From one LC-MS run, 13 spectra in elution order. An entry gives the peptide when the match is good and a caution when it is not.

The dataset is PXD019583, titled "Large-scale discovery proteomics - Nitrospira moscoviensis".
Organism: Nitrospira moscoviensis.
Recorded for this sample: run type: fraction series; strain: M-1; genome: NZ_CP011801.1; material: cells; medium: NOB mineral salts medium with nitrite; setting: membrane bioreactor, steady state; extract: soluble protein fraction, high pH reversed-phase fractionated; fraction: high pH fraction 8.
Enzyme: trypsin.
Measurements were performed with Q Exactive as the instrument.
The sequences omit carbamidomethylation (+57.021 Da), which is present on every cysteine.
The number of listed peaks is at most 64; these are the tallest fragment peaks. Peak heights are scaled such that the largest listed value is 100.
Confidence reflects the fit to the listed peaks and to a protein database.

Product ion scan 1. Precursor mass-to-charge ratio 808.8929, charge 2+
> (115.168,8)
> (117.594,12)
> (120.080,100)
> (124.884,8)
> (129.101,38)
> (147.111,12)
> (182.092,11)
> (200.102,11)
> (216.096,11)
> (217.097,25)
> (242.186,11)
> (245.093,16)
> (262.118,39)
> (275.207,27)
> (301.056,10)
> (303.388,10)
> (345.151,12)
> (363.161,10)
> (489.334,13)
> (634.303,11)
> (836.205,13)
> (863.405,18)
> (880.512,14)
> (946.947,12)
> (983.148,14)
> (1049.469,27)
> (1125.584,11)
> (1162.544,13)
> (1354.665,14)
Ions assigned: 147.111 y1, 275.207 y2, 489.334 y4, 880.512 y7, 1354.665 y11, 262.118 b2, 363.161 b3, 129.101 y1-H2O, 245.093 b2-NH3, 345.151 b3-H2O, 216.096 int(NT), 242.186 int(IK), 120.080 Imm-F
Best candidate: FNTEDEIDYTIKK at M+1 [99%]
Mods: none | Formula: C72H110N16O26 | Calculated mass: 1614.7777 Da | Backbone bonds with an ion: 6 of 12 | Organism: Nitrospira moscoviensis

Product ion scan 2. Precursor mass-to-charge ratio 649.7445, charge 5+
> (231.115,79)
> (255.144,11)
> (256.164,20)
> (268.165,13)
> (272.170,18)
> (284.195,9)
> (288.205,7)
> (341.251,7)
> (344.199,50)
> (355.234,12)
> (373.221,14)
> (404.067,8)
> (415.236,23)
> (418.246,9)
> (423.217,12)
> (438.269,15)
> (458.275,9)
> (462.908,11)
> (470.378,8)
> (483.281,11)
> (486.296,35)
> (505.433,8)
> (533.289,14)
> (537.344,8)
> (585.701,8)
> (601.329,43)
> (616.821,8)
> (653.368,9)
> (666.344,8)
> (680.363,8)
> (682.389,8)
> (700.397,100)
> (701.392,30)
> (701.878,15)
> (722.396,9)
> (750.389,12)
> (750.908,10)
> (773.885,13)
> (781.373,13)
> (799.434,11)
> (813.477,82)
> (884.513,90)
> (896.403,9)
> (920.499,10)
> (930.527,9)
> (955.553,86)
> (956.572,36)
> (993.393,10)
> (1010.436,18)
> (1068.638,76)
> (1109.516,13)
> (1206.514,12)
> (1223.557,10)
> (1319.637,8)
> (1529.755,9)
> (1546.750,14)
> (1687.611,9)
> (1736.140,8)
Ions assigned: 423.217 y3, 666.344 y5, 781.373 y6, 896.403 y7, 1010.436 y8, 1109.516 y9, 1223.557 y10, 1546.750 y13, 773.885 y13^2+, 799.434 b16^2+, 533.289 b16^3+, 1206.514 y10-NH3, 1319.637 y11-NH3, 1529.755 y13-NH3
Best candidate: VPVAIFGHIGNGNAHIVPLLNVNDDKDFEK at M+2 [85%]
Mods: none | Formula: C147H228N40O43 | Calculated mass: 3241.6884 Da | Backbone bonds with an ion: 9 of 29 | Organism: Nitrospira moscoviensis

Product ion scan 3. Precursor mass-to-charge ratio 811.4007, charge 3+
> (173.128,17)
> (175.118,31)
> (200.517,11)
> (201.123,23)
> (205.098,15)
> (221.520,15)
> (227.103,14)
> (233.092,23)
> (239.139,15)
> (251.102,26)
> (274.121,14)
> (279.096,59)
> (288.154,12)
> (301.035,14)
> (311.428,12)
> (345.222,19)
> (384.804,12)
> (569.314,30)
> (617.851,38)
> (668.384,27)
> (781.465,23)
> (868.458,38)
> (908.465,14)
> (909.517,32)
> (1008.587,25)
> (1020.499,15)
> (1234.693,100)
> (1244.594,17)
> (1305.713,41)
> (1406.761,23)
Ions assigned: 175.118 y1, 345.222 y3, 569.314 y5, 668.384 y6, 781.465 y7, 909.517 y8, 1008.587 y9, 1234.693 y11, 617.851 y11^2+, 1305.713 y12, 1406.761 y13, 1020.499 y19^2+, 279.096 b2, 251.102 a2, 173.128 int(LS-CO), 201.123 int(LS), 227.103 int(PE), 274.121 int(CL), 288.154 int(LSS)
Best candidate: YDLSSGECLTAPEVQLVSHAVR at M+1 [99%]
Mods: only the fixed ones | Formula: C104H167N29O36S | Calculated mass: 2430.1849 Da | Backbone bonds with an ion: 12 of 21 | Organism: Nitrospira moscoviensis

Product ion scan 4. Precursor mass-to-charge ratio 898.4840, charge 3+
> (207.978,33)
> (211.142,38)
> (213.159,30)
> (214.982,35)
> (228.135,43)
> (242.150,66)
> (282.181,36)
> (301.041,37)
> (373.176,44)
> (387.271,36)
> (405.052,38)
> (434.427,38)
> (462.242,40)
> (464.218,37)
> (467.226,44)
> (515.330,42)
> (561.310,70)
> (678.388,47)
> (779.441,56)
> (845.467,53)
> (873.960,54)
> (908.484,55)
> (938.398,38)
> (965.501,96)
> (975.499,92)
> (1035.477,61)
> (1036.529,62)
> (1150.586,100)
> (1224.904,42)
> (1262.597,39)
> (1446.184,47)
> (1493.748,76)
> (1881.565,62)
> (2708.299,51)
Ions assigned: 387.271 y3, 515.330 y4, 678.388 y5, 779.441 y6, 908.484 y7, 965.501 y8, 1036.529 y9, 1150.586 y10, 1493.748 y13, 242.150 b2, 1262.597 y11-NH3, 462.242 int(PGGHL), 561.310 int(PGGHLV)
Best candidate: LQPGGHLVVNAITLENAGETYQVLR at M+1 [90%]
Mods: none | Formula: C119H194N34O37 | Calculated mass: 2691.4344 Da | Backbone bonds with an ion: 10 of 24 | Organism: Nitrospira moscoviensis

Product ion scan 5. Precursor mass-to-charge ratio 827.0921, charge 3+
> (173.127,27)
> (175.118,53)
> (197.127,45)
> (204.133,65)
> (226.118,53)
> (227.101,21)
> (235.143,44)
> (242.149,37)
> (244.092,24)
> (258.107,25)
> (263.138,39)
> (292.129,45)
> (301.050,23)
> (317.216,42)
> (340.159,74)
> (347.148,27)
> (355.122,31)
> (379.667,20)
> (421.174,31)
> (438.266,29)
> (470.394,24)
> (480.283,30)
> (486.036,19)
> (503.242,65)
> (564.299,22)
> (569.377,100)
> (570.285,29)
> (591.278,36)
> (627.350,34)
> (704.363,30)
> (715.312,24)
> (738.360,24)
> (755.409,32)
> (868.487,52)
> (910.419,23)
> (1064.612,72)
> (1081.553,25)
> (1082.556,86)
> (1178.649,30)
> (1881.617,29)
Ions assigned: 204.133 y2, 317.216 y3, 480.283 y4, 627.350 y5, 755.409 y6, 868.487 y7, 1064.612 y9, 1178.649 y10, 263.138 b2, 591.278 b5, 704.363 b6, 235.143 a2, 340.159 int(PQN), 421.174 int(YQE)
Best candidate: VYQEALQQDPQNPVLQFYLGK at M+1 [98%]
Mods: none | Formula: C114H172N28O34 | Calculated mass: 2477.2591 Da | Backbone bonds with an ion: 11 of 20 | Organism: Nitrospira moscoviensis

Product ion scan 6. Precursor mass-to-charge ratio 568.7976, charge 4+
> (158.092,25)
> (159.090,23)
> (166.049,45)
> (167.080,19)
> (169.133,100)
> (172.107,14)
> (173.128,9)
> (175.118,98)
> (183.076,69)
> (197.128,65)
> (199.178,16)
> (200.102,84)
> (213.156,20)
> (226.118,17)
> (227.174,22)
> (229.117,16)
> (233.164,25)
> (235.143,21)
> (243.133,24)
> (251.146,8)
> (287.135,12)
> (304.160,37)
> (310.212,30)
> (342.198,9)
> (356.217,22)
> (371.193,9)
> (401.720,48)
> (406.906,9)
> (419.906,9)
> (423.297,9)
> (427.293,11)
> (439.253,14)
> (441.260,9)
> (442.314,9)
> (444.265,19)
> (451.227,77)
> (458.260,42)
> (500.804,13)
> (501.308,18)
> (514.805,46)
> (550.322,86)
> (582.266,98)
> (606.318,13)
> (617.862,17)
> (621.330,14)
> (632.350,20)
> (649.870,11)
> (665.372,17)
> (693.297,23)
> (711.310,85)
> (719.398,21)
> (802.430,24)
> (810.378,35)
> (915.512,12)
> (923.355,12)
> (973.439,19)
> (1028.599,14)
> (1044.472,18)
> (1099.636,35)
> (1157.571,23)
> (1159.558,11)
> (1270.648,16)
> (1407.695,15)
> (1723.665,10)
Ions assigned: 175.118 y1, 304.160 y2, 451.227 y3, 226.118 y3^2+, 582.266 y4, 711.310 y5, 810.378 y6, 973.439 y7, 1044.472 y8, 1157.571 y9, 1270.648 y10, 1407.695 y11, 200.102 b2, 649.870 b12^2+, 158.092 y1-NH3, 287.135 y2-NH3, 693.297 y5-H2O, 183.076 b2-NH3, 172.107 a2, 169.133 int(PV-CO), 197.128 int(PV), 199.178 int(LL-CO), 213.156 int(VL), 227.174 int(LL), 229.117 int(VE), 310.212 int(PVL), 665.372 int(PVLFAH)
Best candidate: AQPVLFAHHLLAYVEMFER at M+1 [99%]
Mods: none | Formula: C107H159N27O26S | Calculated mass: 2270.1670 Da | Backbone bonds with an ion: 12 of 18 | Organism: Nitrospira moscoviensis

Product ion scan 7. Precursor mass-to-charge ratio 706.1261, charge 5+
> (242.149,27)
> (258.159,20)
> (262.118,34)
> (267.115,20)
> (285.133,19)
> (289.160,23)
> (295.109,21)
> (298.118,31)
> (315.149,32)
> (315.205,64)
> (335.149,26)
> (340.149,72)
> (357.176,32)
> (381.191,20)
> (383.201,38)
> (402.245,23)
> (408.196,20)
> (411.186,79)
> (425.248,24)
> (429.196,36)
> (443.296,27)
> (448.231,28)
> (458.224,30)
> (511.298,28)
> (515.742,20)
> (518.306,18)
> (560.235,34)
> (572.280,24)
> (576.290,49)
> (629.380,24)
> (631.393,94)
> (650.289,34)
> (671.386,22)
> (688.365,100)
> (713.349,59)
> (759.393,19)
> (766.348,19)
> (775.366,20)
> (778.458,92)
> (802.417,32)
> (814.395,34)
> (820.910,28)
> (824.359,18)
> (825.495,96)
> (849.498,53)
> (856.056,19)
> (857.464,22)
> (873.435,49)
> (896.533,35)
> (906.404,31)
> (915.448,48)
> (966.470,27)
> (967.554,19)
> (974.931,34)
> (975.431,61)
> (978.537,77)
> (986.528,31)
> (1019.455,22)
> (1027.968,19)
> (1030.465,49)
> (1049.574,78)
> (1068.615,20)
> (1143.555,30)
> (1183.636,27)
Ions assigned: 335.149 y2, 448.231 y3, 576.290 y4, 713.349 y5, 357.176 y5^2+, 814.395 y6, 915.448 y7, 458.224 y7^2+, 1030.465 y8, 515.742 y8^2+, 1143.555 y9, 572.280 y9^2+, 906.404 y14^2+, 974.931 y15^2+, 650.289 y15^3+, 775.366 y18^3+, 429.196 b4, 560.235 b5, 824.359 y13-NH3^2+, 340.149 b3-H2O, 411.186 b4-H2O, 408.196 int(MYL), 975.431 y15^2+ 13C
Best candidate: EIDAMPVWQMYLVHFQDYDLDTTHQICR at M+2 [90%]
Mods: only the fixed ones | Formula: C157H230N40O47S3 | Calculated mass: 3523.5999 Da | Backbone bonds with an ion: 13 of 27 | Organism: Nitrospira moscoviensis

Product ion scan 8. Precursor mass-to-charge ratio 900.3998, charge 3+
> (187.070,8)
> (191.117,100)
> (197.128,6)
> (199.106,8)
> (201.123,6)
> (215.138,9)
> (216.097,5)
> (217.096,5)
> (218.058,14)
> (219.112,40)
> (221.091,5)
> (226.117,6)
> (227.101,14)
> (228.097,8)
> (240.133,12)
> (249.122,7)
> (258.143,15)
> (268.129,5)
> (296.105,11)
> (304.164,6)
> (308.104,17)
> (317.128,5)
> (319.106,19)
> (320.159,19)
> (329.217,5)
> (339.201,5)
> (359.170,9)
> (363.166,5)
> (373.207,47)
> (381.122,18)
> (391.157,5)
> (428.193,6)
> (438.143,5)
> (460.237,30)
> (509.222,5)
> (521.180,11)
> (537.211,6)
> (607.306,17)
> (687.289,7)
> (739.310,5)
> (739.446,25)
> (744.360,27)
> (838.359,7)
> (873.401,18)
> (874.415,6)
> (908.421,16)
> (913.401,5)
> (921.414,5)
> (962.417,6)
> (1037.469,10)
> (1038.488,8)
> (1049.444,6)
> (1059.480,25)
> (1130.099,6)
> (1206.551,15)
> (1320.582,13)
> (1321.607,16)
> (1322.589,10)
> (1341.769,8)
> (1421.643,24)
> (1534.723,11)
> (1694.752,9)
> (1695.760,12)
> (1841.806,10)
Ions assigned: 373.207 y3, 460.237 y4, 607.306 y5, 744.360 y6, 873.401 y7, 1059.480 y8, 1206.551 y9, 1320.582 y10, 1421.643 y11, 1534.723 y12, 1694.752 y13, 1841.806 y14, 921.414 y14^2+, 219.112 b2, 320.159 b3, 537.211 b5, 258.143 y2-H2O, 359.170 b4-H2O, 838.359 b8-H2O, 191.117 a2, 197.128 int(LT-H2O), 199.106 int(PE-CO), 215.138 int(LT), 216.097 int(TN), 218.058 int(GC), 221.091 int(YG), 227.101 int(PE), 249.122 int(FT), 304.164 int(GVF), 308.104 int(FC), 319.106 int(TGC), 363.166 int(TNF), 381.122 int(GCY), 438.143 int(GCYG), 1695.760 y13 13C
Best candidate: AFTGCYGVFCLTNFWEHFSPEK at M+2 [99%]
Mods: only the fixed ones | Formula: C126H169N29O34S2 | Calculated mass: 2696.1828 Da | Backbone bonds with an ion: 15 of 21 | Organism: Nitrospira moscoviensis

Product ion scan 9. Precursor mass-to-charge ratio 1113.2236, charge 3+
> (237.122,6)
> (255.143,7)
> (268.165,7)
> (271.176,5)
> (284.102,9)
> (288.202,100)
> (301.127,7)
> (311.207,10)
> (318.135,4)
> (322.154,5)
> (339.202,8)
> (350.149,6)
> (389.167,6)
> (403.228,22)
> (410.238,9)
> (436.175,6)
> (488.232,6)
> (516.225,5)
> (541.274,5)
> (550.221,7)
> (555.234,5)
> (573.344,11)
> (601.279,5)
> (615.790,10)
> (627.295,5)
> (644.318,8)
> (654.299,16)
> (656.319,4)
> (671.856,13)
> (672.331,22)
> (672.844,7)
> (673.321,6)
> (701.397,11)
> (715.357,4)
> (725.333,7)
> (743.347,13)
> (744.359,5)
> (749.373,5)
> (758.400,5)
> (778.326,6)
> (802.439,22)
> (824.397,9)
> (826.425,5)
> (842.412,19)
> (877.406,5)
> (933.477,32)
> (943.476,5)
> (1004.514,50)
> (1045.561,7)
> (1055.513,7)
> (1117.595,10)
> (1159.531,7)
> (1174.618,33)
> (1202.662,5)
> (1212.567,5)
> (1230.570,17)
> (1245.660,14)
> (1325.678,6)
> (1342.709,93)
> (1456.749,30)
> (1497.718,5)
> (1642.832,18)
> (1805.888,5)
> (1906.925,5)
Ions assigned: 288.202 y2, 403.228 y3, 701.397 y6, 802.439 y7, 933.477 y8, 1004.514 y9, 1117.595 y10, 1174.618 y11, 1245.660 y12, 1342.709 y13, 671.856 y13^2+, 1456.749 y14, 516.225 b7, 743.347 b10, 842.412 b11, 1159.531 b14, 1230.570 b15, 271.176 y2-NH3, 1325.678 y13-NH3, 555.234 b8-H2O, 654.299 b9-H2O, 725.333 b10-H2O, 824.397 b11-H2O, 1212.567 b15-H2O, 1497.718 b18-H2O, 339.202 int(PAGL), 389.167 int(TTDA), 410.238 int(PAGLA), 541.274 int(PAGLAM)
Best candidate: AAGMGGAGVAVTTDALATYW[+15.9949]NPAGLAMTQAVDIR at M+1 [90%]
Mods: oxidation on W20 | Formula: C144H230N40O47S2 | Calculated mass: 3335.6278 Da | Backbone bonds with an ion: 16 of 33 | Organism: Nitrospira moscoviensis

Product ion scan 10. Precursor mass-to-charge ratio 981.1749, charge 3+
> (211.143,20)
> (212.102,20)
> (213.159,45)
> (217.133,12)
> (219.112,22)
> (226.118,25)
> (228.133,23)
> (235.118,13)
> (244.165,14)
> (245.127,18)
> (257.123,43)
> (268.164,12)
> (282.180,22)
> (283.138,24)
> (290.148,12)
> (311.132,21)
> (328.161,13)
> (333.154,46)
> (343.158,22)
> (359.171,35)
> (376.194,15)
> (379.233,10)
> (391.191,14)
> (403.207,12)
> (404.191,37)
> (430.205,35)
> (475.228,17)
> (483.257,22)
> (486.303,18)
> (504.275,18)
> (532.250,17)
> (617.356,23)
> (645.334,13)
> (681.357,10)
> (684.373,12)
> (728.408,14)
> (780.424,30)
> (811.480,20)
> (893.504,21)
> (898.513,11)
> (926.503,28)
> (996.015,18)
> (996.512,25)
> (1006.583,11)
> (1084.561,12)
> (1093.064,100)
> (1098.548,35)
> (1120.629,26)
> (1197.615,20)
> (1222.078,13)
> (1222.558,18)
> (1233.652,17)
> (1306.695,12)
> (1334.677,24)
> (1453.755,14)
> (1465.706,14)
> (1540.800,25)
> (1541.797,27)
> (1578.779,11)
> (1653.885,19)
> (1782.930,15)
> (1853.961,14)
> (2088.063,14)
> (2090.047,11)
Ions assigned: 290.148 y2, 391.191 y3, 504.275 y4, 617.356 y5, 780.424 y6, 893.504 y7, 1006.583 y8, 1120.629 y9, 1306.695 y11, 1453.755 y12, 1540.800 y13, 1653.885 y14, 1782.930 y15, 1853.961 y16, 996.015 y17^2+, 2088.063 y18, 1093.064 y19^2+, 1233.652 y22^2+, 219.112 b2, 333.154 b3, 404.191 b4, 475.228 b5, 645.334 y11-NH3^2+, 1084.561 y19-NH3^2+, 376.194 a4, 211.143 int(PL), 228.133 int(NL), 235.118 int(PH), 257.123 int(ANA), 282.180 int(APL), 328.161 int(ANAA), 343.158 int(DNL), 379.233 int(PLAP), 403.207 int(APPH), 532.250 int(PPHAE), 996.512 y17^2+ 13C, 1541.797 y13 13C
Best candidate: FANAAPLAPPHAELSFADNLLYLLTDR at M+1 [99%]
Mods: none | Formula: C136H206N34O39 | Calculated mass: 2939.5181 Da | Backbone bonds with an ion: 21 of 26 | Organism: Nitrospira moscoviensis

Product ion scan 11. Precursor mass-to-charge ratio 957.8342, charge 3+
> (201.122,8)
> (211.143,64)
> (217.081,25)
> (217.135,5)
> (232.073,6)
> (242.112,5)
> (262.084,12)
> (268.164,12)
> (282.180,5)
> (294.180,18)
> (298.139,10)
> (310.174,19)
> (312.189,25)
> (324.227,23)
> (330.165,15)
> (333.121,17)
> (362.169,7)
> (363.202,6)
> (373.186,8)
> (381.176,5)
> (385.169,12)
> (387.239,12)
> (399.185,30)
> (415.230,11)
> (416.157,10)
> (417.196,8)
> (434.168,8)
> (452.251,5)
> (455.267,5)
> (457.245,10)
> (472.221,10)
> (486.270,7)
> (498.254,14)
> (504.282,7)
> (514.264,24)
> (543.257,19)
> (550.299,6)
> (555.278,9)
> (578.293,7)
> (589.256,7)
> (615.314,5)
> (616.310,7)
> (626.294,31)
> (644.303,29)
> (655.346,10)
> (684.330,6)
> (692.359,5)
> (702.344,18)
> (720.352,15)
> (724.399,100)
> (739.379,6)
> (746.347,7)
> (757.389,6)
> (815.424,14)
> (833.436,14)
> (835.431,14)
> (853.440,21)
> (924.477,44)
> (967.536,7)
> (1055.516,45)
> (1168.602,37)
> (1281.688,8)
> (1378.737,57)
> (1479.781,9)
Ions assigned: 310.174 y2, 457.245 y3, 514.264 y4, 724.399 y6, 853.440 y7, 924.477 y8, 1055.516 y9, 1168.602 y10, 1281.688 y11, 1378.737 y12, 1479.781 y13, 217.081 b2, 330.165 b3, 417.196 b4, 720.352 b7, 833.436 b8, 835.431 y7-H2O, 399.185 b4-H2O, 498.254 b5-H2O, 555.278 b6-H2O, 702.344 b7-H2O, 815.424 b8-H2O, 692.359 a7, 201.122 int(LS), 211.143 int(PI), 232.073 int(CA), 262.084 int(TC), 268.164 int(PLG), 294.180 int(TPI-H2O), 298.139 int(AEP), 312.189 int(TPI), 324.227 int(PII), 333.121 int(TCA), 415.230 int(PLGF), 434.168 int(TCAT), 455.267 int(PIIM), 578.293 int(PLGFY), 655.346 int(PIIMAE)
Best candidate: TDLSVGFIP[+15.9949]ITCATPIIMAEPLGFYK at M+1 [90%]
Mods: oxidation on P9 | Formula: C133H208N28O38S2 | Calculated mass: 2869.4646 Da | Backbone bonds with an ion: 16 of 25 | Organism: Nitrospira moscoviensis

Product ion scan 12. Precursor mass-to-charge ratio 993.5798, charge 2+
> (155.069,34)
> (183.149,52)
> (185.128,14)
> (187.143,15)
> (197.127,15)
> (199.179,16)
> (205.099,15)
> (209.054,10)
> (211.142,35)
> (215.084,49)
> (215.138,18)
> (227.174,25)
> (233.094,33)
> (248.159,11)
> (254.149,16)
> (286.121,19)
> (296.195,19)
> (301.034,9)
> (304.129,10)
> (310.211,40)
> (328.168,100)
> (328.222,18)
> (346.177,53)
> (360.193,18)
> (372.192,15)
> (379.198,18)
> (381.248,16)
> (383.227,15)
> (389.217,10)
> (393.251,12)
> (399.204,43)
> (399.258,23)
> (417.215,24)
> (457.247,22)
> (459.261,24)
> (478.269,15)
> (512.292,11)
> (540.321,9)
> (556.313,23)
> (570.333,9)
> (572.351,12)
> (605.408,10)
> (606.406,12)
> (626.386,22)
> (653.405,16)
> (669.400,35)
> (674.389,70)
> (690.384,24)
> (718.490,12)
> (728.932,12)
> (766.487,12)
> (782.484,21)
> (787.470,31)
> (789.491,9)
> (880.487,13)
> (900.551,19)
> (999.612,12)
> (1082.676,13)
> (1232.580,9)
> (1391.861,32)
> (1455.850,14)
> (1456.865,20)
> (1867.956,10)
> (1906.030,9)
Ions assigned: 248.159 y2, 379.198 y3, 478.269 y4, 674.389 y6, 787.470 y7, 900.551 y8, 999.612 y9, 1455.850 y13, 233.094 b2, 346.177 b3, 459.261 b4, 1391.861 y13-CH4SO, 215.084 b2-H2O, 328.168 b3-H2O, 512.292 b5-H2O, 205.099 a2, 296.195 int(PVV), 310.211 int(PIV), 328.222 int(TIL), 360.193 int(IVM[+15.9949]), 381.248 int(APIV), 399.258 int(TILA), 457.247 int(PIVM[+15.9949]), 556.313 int(PIVM[+15.9949]V), 669.400 int(PIVM[+15.9949]VL), 1456.865 y13 13C
Best candidate: MTILAPIVM[+15.9949]VLLPVVMTK at M+1 [99%]
Mods: oxidation on M9 | Formula: C92H165N19O22S3 | Calculated mass: 1984.1539 Da | Backbone bonds with an ion: 11 of 17 | Organism: Nitrospira moscoviensis

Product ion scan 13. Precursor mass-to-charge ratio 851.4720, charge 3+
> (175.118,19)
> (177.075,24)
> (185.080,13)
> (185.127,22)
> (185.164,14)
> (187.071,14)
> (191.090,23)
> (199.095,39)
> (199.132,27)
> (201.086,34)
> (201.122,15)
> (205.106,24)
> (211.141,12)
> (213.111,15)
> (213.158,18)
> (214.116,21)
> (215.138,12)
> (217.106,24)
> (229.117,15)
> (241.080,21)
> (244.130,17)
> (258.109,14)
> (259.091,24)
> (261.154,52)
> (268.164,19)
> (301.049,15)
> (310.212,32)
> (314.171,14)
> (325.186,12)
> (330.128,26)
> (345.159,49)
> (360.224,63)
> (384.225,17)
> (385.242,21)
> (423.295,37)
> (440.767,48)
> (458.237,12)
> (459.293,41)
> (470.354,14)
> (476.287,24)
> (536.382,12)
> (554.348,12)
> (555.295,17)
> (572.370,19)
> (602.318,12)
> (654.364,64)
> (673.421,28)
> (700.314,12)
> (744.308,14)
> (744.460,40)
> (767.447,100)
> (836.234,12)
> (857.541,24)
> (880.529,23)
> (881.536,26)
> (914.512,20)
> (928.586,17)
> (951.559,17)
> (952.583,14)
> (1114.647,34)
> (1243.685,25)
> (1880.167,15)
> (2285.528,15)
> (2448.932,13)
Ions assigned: 175.118 y1, 1243.685 y12, 458.237 b4, 555.295 b5, 654.364 b6, 767.447 b7, 384.225 b7^2+, 880.529 b8, 440.767 b8^2+, 244.130 int(SGV), 310.212 int(PVL), 314.171 int(LAQ[+0.9840]), 423.295 int(PVLI), 881.536 b8 13C
Best candidate: TKNNPVLIGESGVGKTAIVEGLAQ[+0.9840]R [15%] or TKNNPVLIGESGVGKTAIVEGLAQR at M+1 [15%]